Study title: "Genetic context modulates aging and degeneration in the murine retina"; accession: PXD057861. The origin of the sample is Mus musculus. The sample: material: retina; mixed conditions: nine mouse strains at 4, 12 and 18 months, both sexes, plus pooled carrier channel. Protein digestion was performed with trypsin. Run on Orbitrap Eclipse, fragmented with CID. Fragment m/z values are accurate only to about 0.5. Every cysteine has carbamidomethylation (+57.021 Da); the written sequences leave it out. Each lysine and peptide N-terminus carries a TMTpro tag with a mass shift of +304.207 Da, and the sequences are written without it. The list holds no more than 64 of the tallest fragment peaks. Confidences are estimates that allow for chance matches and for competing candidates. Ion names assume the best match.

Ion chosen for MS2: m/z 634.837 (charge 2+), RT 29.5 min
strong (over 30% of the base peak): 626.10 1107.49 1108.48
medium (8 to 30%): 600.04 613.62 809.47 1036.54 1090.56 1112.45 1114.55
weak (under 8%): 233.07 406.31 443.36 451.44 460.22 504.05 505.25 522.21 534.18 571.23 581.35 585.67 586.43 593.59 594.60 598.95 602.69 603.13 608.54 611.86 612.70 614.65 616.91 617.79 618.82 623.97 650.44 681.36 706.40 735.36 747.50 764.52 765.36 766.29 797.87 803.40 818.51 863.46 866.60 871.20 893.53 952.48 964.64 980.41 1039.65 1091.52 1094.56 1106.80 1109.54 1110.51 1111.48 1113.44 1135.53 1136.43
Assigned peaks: 626.10 -> parent-H2O^2; 809.47 -> b4; 534.18 -> b2; 863.46 -> y7; 406.31 -> b1; 1094.56 -> b7; 681.36 -> b3; 735.36 -> y6; 460.22 -> y4
Best match: TQFQGNNR, probability 90%
PTMs: only the fixed ones; Formula: C47[13C]7H86N16[15N]2O17; Monoisotopic mass: 1267.6594 Da; Protein: Odorant-binding protein 1a (Obp1a, Q9D3H2); Residues: 87-94; Species: Mus musculus; Neutral mass: 1267.659 Da; Order not fixed by the main ion series: G5-N7